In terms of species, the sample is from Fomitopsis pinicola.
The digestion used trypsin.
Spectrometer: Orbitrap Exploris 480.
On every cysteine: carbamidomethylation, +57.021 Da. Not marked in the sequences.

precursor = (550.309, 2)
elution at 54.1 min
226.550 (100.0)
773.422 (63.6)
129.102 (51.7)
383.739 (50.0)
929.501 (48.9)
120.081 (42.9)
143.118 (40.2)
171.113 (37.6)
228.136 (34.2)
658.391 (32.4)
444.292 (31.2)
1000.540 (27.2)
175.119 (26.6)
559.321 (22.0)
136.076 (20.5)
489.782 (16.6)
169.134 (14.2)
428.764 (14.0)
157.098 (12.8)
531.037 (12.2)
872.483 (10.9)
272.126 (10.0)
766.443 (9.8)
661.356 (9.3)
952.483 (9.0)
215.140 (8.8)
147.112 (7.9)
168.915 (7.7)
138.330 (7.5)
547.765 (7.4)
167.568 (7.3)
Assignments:
175.119 y1 +R
444.292 y4 +GVL
559.321 y5 +D
658.391 y6 +V
773.422 y7 +D
872.483 y8 +V
929.501 y9 +G
1000.540 y10 +A
171.113 b2 +VA
228.136 b3 +G
143.118 a2
129.102 internal-GV-CO
157.098 internal-GV
272.126 internal-GVD
First choice: VAGVDVDGVLR
ID confidence: very strong
Modifications: none | Monoisotopic mass: 1098.6033 Da | Matched intensity: 57% | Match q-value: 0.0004 | Order not fixed by the main ion series: G8-L10